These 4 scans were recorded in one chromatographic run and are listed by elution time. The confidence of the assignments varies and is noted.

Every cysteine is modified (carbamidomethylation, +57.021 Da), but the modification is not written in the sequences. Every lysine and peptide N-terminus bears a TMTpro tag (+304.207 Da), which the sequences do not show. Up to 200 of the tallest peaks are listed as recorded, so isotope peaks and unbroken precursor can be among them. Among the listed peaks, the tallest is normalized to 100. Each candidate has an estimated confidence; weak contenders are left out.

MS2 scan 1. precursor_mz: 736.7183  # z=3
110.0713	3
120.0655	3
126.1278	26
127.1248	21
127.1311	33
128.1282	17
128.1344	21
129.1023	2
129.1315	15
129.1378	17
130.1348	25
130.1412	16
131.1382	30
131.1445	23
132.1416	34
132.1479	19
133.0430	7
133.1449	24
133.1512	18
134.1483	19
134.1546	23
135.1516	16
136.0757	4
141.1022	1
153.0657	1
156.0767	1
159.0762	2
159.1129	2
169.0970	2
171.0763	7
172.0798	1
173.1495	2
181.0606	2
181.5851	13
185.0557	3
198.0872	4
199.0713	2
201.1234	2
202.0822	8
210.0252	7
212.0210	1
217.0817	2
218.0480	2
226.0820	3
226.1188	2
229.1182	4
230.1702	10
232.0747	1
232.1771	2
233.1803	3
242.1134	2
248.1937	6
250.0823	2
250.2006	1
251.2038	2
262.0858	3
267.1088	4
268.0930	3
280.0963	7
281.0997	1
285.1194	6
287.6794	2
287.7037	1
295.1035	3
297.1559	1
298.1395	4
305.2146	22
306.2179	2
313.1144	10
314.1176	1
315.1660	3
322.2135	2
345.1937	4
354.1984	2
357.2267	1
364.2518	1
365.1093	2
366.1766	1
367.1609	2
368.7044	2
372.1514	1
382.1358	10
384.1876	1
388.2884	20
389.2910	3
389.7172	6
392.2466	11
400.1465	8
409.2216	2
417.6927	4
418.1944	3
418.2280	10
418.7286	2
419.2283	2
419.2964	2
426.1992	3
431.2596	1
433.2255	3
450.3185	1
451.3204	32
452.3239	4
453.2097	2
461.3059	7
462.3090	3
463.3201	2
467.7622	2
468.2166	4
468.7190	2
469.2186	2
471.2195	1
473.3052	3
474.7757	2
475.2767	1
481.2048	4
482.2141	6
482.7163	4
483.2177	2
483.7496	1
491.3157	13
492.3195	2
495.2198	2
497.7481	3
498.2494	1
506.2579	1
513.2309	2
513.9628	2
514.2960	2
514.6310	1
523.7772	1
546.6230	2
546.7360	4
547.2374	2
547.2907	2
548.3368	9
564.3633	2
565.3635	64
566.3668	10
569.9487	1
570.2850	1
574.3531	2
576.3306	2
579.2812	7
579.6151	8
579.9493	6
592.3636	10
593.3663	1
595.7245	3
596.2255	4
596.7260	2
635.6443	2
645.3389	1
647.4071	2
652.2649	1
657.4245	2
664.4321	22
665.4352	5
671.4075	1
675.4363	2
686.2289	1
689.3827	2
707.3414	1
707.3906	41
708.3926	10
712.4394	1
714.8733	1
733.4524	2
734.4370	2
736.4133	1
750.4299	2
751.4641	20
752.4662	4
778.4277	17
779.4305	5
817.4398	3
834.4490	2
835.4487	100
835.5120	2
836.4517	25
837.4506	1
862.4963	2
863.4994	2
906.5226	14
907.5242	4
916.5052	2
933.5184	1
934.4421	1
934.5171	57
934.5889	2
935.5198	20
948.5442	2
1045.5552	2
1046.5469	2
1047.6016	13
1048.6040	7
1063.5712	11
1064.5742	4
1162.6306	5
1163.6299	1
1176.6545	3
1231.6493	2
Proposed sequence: SVTDAGVIDS(+79.97)QSVNK [near certain, 99%]
Modifications: phosphorylation on S10 | Chemical formula: C78[13C]14H157N20[15N]4O35P | Theoretical neutral mass: 2207.1332 Da | Cleavages seen: 13 of 14 | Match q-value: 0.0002 | Precursor neutral mass: 2207.133 Da
Peak labels: b6 835.45 | y2 565.36 | b7 934.52 | b4 707.39 | tag reporter 132.14 | tag reporter 127.13 | y1 451.32 | tag reporter 131.14 | tag reporter 126.13 | b6 13C 836.45 | tag reporter 130.13 | tag reporter 133.14 | tag reporter 131.14 | tag reporter 134.15 | cleaved tag 305.21 | y3 664.43 | tag reporter 127.12 | tag reporter 128.13 | y4 751.46 | b7 13C 935.52 | tag reporter 132.15 | tag reporter 134.15 | tag reporter 133.15 | tag reporter 128.13 | tag reporter 129.14 | b5 778.43 | tag reporter 130.14 | tag reporter 135.15 | tag reporter 129.13 | a7 906.52 | b8 1047.60 | b2 491.32 | y7-H3PO4 1063.57 | b1 392.25 | b3 592.36 | b4 13C 708.39 | y2 13C 566.37 | y2-NH3 548.34 | b8 13C 1048.60 | b5 13C 779.43 | b9 1162.63 | y3 13C 665.44 | a7 13C 907.52 | y4 13C 752.47 | y1 13C 452.32 | internal ID 229.12 | y7-H3PO4 13C 1064.57 | b2-H2O 473.31 | b6-H2O 817.44 | internal QSV 315.17 | y8-H3PO4 1176.65 | y5-NH3 862.50 | internal TD-H2O 199.07 | cleaved tag 13C 306.22 | internal TD 217.08 | b3-H2O 574.35 | a2 463.32 | b7-H2O 916.51 | y6-H3PO4++ 474.78 | y5-NH3 13C 863.50 | y6-H3PO4 948.54 | y4-NH3 734.44 | b2 13C 492.32 | a5 750.43 | y3-NH3 647.41 | b10-H3PO4 1231.65 | y4-H2O 733.45 | a3 564.36 | b4-H2O 689.38 | internal VT 201.12 | b9 13C 1163.63 | b6 13C2 837.45 | y5-H2O++ 431.26 | y6-H3PO4++ 13C 475.28 | internal QSV-H2O 297.16 | a1 364.25 | b3 13C 593.37

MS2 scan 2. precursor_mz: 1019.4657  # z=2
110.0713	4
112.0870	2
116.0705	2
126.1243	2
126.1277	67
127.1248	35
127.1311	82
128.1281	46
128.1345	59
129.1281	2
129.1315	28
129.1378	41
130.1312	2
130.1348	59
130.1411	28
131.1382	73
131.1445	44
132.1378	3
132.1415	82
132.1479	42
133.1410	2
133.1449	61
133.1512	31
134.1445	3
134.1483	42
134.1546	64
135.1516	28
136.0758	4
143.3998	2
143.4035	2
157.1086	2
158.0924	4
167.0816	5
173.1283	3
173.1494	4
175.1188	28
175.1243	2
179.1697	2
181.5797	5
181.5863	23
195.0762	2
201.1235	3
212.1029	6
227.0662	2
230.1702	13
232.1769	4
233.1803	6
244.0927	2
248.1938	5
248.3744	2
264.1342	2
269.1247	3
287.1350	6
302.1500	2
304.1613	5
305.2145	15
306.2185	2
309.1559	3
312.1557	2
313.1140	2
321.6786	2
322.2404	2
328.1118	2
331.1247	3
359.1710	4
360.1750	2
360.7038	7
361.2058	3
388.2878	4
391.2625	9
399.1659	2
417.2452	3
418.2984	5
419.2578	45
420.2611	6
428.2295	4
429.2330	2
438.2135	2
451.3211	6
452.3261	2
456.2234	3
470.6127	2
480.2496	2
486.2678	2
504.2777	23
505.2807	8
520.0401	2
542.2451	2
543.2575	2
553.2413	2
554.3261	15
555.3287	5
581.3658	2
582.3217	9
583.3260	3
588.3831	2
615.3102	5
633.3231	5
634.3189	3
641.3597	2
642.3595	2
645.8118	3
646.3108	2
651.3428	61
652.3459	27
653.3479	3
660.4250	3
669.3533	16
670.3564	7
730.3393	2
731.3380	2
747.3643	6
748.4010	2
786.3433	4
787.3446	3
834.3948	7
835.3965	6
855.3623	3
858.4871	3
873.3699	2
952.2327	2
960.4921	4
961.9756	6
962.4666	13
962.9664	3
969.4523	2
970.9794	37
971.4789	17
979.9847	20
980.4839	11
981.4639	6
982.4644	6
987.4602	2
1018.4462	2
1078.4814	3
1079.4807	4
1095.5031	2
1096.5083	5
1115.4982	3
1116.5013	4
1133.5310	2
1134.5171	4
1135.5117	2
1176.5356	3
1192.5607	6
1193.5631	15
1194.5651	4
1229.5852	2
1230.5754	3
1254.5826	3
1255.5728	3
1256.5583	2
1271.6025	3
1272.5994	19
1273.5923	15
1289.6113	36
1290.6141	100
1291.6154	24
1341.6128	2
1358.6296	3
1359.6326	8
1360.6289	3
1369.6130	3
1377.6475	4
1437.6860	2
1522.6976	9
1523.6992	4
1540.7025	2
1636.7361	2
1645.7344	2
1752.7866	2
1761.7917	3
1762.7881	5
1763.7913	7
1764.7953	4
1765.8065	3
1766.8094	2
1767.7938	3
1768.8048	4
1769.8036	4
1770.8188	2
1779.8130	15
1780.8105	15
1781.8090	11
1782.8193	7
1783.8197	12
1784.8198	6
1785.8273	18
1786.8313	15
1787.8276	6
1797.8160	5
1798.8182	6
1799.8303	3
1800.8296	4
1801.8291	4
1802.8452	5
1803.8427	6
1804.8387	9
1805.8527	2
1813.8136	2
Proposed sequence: NYS(+79.97)PPNFSNESIER [near certain, 99%]
Modifications: phosphorylation on S3 | Chemical formula: C79[13C]7H130N21[15N]2O32P | Theoretical neutral mass: 2036.9165 Da | Cleavages seen: 13 of 13 | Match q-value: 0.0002 | Precursor neutral mass: 2036.917 Da
Peak labels: tag reporter 127.13 | tag reporter 132.14 | tag reporter 131.14 | tag reporter 126.13 | tag reporter 134.15 | b3-H3PO4 651.34 | tag reporter 133.14 | tag reporter 130.13 | tag reporter 128.13 | tag reporter 128.13 | b1 419.26 | tag reporter 131.14 | tag reporter 132.15 | tag reporter 134.15 | tag reporter 129.14 | y11 1289.61 | tag reporter 127.12 | tag reporter 133.15 | tag reporter 129.13 | tag reporter 135.15 | tag reporter 130.14 | y1 175.12 | b3-H3PO4 13C 652.35 | y4 504.28 | cleaved tag 305.21 | a2 554.33 | b2 582.32 | a1 391.26 | y4 13C 505.28 | y7 834.39 | y6 747.36 | y10 1192.56 | y2-NH3 287.14 | y7 13C 835.40 | b1 13C 420.26 | y8 13C 982.46 | y8 981.46 | a2 13C 555.33 | y2 304.16 | y5 633.32 | y5-H2O 615.31 | internal PNF 359.17 | y1-NH3 158.09 | y9-NH3 13C 1079.48 | imm. Y 136.08 | internal PPN 309.16 | y3 417.25 | tag reporter 132.14 | y11-H2O 1271.60 | y12-H3PO4 1358.63 | internal SNE 331.12 | internal PPNF 456.22 | b3-H3PO4 13C2 653.35 | y9-NH3 1078.48 | tag reporter 134.14 | b2 13C 583.33 | b4-H3PO4 748.40 | cleaved tag 13C 306.22 | y6-NH3 730.34 | internal SNE-H2O 313.11 | tag reporter 130.13 | y6-NH3 13C 731.34 | y9 1095.50 | internal PPNFS 543.26 | tag reporter 126.12 | y1-H2O 157.11 | imm. R-NH3 112.09 | y4-H2O 486.27 | internal PNF 13C 360.18 | tag reporter 133.14 | tag reporter 129.13

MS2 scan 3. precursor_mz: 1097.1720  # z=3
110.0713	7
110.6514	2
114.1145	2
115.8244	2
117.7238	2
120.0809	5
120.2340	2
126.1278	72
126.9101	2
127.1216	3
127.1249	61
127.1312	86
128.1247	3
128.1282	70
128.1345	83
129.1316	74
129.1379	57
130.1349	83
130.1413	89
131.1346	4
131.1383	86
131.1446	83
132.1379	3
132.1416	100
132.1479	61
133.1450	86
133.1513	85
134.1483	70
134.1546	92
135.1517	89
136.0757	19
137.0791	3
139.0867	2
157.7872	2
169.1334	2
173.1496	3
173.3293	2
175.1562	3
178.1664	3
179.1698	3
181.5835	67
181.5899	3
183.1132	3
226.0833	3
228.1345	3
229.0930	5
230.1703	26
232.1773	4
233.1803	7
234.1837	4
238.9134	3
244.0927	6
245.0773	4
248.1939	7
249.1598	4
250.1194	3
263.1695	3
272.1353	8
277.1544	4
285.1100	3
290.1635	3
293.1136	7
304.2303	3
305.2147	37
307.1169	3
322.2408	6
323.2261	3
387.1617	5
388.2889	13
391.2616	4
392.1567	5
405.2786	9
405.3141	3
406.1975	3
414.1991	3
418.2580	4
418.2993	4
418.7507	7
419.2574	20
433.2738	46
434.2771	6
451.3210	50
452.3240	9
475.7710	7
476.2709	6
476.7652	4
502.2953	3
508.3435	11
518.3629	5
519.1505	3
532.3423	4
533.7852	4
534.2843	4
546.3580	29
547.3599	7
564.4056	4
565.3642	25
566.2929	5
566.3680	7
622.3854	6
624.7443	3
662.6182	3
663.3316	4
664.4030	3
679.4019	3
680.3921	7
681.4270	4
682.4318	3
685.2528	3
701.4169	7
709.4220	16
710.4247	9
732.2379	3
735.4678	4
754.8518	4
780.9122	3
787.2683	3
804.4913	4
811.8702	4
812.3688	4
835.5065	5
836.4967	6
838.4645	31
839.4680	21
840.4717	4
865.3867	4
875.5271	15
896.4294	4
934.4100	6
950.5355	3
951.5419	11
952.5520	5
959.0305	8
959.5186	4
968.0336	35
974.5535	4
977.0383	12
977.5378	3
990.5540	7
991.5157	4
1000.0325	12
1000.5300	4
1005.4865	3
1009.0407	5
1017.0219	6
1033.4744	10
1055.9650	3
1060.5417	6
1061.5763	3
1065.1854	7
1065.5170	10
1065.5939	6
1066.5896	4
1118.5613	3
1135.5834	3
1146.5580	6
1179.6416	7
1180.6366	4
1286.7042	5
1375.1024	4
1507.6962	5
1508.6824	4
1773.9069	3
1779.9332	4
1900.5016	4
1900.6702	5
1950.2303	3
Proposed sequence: QLYEINNY(+79.97)IDDEENSDDRNNK [likely, 80%]; or QLYEINNYIDDEENS(+79.97)DDRNNK [long shot, 15%]
The peaks do not settle the modification site.
Precursor neutral mass: 3288.494 Da
Peak labels for the leading candidate: tag reporter 132.14 | tag reporter 134.15 | tag reporter 135.15 | tag reporter 130.14 | tag reporter 133.15 | tag reporter 131.14 | tag reporter 127.13 | tag reporter 133.15 | tag reporter 130.13 | tag reporter 128.13 | tag reporter 131.14 | tag reporter 129.13 | tag reporter 126.13 | tag reporter 128.13 | tag reporter 134.15 | tag reporter 132.15 | tag reporter 127.12 | tag reporter 129.14 | y1 451.32 | b1 433.27 | cleaved tag 305.21 | b4 838.46 | b2 546.36 | y2 565.36 | b4 13C 839.47 | imm. Y 136.08 | b3 709.42 | b5 951.54 | b3 13C 710.42 | a1 405.28 | y1 13C 452.32 | b7 1179.64 | b2 13C 547.36 | y2 13C 566.37 | y5++ 475.77 | y5++ 13C 476.27 | b6 1065.59 | b1 13C 434.28 | y10-NH3 1507.70 | a2 518.36 | b5 13C 952.55 | y4 835.51 | internal DDR 387.16 | y4++ 418.26 | a3 681.43 | y11-NH3++ 811.87 | b6 13C 1066.59 | b7 13C 1180.64 | y11-NH3++ 13C 812.37 | b4 13C2 840.47 | tag reporter 131.13 | y5 950.54 | tag reporter 127.12 | tag reporter 128.12 | a3 13C 682.43 | y3 679.40 | tag reporter 132.14 | internal LYE 406.20 | imm. Y 13C 137.08

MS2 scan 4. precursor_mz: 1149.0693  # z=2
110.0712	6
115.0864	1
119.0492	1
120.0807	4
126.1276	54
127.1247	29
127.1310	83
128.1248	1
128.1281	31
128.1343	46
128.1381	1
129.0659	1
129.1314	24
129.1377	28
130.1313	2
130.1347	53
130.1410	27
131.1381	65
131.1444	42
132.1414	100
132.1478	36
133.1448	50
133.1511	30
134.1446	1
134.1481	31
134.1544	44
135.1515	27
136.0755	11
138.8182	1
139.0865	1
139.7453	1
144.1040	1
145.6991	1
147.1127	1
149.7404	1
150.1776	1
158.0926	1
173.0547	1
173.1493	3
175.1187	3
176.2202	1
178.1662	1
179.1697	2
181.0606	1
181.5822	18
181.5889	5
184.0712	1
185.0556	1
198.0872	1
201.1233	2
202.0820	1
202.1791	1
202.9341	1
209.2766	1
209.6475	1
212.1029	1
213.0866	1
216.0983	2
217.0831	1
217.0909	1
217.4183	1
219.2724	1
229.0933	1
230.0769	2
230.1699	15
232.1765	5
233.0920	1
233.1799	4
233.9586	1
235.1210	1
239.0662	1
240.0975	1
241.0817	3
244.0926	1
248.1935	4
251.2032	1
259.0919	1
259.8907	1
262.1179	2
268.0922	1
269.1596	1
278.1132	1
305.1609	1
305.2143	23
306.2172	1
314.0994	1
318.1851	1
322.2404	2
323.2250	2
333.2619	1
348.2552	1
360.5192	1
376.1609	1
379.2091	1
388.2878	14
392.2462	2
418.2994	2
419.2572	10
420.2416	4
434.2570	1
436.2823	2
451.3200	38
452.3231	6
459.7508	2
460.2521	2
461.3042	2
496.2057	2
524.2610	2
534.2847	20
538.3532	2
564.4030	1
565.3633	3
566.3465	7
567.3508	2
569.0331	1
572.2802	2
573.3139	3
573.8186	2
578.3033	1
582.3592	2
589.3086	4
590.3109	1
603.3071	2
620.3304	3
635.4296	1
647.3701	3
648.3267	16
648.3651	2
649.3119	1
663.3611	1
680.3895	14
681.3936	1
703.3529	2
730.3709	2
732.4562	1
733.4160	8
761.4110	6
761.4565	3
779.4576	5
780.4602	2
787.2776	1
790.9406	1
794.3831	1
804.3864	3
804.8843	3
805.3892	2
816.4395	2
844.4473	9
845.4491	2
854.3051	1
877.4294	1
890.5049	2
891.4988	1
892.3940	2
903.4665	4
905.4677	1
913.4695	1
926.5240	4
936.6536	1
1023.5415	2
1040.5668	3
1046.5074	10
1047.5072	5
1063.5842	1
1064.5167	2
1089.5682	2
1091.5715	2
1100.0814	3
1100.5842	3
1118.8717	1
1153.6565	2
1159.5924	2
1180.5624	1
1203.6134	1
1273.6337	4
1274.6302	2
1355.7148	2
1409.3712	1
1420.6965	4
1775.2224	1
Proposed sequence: NDNIT(+79.97)SDINFVNDK [very likely, 95%]
Modifications: phosphorylation on T5 | Chemical formula: C83[13C]14H156N21[15N]4O36P | Theoretical neutral mass: 2296.1234 Da | Cleavages seen: 12 of 13 | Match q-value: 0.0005 | Precursor neutral mass: 2296.124 Da
Peak labels: tag reporter 132.14 | tag reporter 127.13 | tag reporter 131.14 | tag reporter 126.13 | tag reporter 130.13 | tag reporter 133.14 | tag reporter 128.13 | tag reporter 134.15 | tag reporter 131.14 | y1 451.32 | tag reporter 132.15 | tag reporter 128.13 | tag reporter 134.15 | tag reporter 133.15 | tag reporter 127.12 | tag reporter 129.14 | tag reporter 130.14 | tag reporter 135.15 | tag reporter 129.13 | cleaved tag 305.21 | b2 534.28 | b3 648.33 | y3 680.39 | b7-H3PO4 1046.51 | b1 419.26 | b5-H3PO4 844.45 | a4 733.42 | y2 566.35 | b4 761.41 | y1 13C 452.32 | b7-H3PO4 13C 1047.51 | y4 779.46 | imm. F 120.08 | y5 926.52 | b9-H3PO4 1273.63 | b10-H3PO4 1420.70 | y6 1040.57 | p-H3PO4++ 13C 1100.58 | a3 620.33 | p-H3PO4++ 1100.08 | y9 1355.71 | b9-H3PO4 13C 1274.63 | y7 1153.66 | b8-H3PO4 1159.59 | internal NF 262.12 | b5-H3PO4 13C 845.45 | y6-NH3 1023.54 | tag reporter 130.13 | internal DN 230.08 | y4 13C 780.46 | y2 13C 567.35 | y3-NH3 663.36 | tag reporter 134.14 | y3 13C 681.39 | cleaved tag 13C 306.22 | internal DN-CO 202.08 | tag reporter 128.12 | tag reporter 128.14

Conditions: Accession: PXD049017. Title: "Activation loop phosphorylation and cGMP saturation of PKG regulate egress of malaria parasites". The sample comes from Plasmodium falciparum 3D7. Experimental condition: strain: 3D7; material: schizonts; treatment: compound 2 for 2 h then washout for 15 min; extract: phosphopeptides (SMOAC TiO2 and Fe-NTA), high pH reversed-phase fraction; tmt mix: PKG-GFP control, pkg T695A and pkg T695E lines (rapamycin treated), 3 biological x 2 technical replicates; fraction: 4. Digestion: trypsin. Mass spectrometer Orbitrap Eclipse, fragmentation HCD.